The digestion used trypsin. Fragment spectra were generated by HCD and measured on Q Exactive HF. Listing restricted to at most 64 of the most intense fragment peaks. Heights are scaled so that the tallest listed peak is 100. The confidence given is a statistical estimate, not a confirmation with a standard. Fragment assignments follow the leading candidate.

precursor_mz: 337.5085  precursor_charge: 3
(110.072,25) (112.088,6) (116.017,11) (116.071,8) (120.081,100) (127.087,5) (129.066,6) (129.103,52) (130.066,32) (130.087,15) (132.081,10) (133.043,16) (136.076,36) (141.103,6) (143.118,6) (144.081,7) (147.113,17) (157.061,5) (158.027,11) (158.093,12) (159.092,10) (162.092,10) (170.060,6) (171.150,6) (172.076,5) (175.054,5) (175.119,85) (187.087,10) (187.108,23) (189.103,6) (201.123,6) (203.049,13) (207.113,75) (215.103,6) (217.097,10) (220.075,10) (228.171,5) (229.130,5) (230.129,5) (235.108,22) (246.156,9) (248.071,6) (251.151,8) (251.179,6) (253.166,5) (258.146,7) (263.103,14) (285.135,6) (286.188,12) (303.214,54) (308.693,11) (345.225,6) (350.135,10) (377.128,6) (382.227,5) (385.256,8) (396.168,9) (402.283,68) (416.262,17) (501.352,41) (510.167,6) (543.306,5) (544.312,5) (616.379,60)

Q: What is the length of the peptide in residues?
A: 8 residues in total.

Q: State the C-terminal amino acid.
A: That is arginine (R).

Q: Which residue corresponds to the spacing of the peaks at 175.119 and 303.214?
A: Subtraction gives 128.095, which matches the residue mass of lysine (K) (128.095).

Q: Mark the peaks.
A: imm R-NH3 112.088, imm F 120.081, a(1) 133.043, y(1)-NH3 158.093, y(1) 175.119, int DV-CO 187.108, int SF-CO 207.113, int DV 215.103, int SF-H2O 217.097, a(2) 220.075, int VK 228.171, int SF 235.108, b(2) 248.071, y(4)++ 251.179, int FD 263.103, y(2)-NH3 286.188, y(2) 303.214, y(5)++ 308.693, int SFD 350.135, b(3)-H2O 377.128, y(6)++ 382.227, y(3)-NH3 385.256, y(3) 402.283, y(4) 501.352, b(4) 510.167, y(5) 616.379

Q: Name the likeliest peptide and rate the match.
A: C(cam)SFDVVKR
ID confidence: 99%

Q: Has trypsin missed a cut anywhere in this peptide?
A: 1: after K7.

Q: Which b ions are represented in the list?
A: b2 and b4.

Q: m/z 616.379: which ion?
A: The peak at m/z 616.379 is assigned to y(5), which represents the last 5 residues (DVVKR), charge 1+.

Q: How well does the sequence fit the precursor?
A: From the calculated m/z, 337.5078, an error of +2.1 ppm follows.